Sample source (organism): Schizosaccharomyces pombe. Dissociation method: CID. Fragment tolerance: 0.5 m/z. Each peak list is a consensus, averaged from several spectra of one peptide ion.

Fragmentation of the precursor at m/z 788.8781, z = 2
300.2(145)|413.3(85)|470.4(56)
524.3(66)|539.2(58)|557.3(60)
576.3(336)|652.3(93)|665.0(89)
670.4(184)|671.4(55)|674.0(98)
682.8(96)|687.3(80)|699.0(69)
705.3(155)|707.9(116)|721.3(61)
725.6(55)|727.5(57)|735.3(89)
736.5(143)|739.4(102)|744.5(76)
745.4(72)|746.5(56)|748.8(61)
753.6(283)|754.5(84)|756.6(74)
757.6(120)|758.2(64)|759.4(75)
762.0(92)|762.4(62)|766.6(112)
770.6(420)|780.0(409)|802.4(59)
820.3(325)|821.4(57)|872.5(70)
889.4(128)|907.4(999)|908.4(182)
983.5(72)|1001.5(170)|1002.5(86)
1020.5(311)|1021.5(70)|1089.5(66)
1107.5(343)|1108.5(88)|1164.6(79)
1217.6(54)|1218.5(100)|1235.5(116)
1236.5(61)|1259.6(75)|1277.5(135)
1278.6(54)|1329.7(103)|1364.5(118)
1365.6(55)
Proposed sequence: VLEQSLSDEYIHGS
Estimated confidence: near certain
Modified residues: none; Calculated mass: 1575.7417 Da; Bond coverage: 12 of 13; Source protein: Oxysterol-binding protein-like protein 1 (obp1, O94512); Position in protein: 503-516; Organism: Schizosaccharomyces pombe; Residues the ladder does not order: V1-L2
Marked peaks: 300.2 = y3, 413.3 = y4, 470.4 = b4, 539.2 = b5-H2O, 557.3 = b5, 576.3 = y5, 652.3 = b6-H2O, 670.4 = b6, 671.4 = b6 isotope, 674.0 = y12-H2O^2+, 682.8 = y12^2+, 687.3 = y6-H2O, 705.3 = y6, 707.9 = b12^2+, 736.5 = b13^2+, 739.4 = b7-H2O or y13^2+, 780.0 = precursor-H2O^2+, 802.4 = y7-H2O, 820.3 = y7, 821.4 = y7 isotope, 872.5 = b8, 889.4 = y8-H2O, 907.4 = y8, 908.4 = y8 isotope, 983.5 = b9-H2O, 1001.5 = b9, 1020.5 = y9, 1021.5 = y9 isotope, 1089.5 = y10-H2O, 1107.5 = y10, 1108.5 = y10 isotope, 1164.6 = b10, 1217.6 = y11-H2O, 1218.5 = y11-NH3, 1235.5 = y11, 1236.5 = y11 isotope, 1259.6 = b11-H2O, 1277.5 = b11, 1278.6 = b11 isotope, 1364.5 = y12, 1365.6 = y12 isotope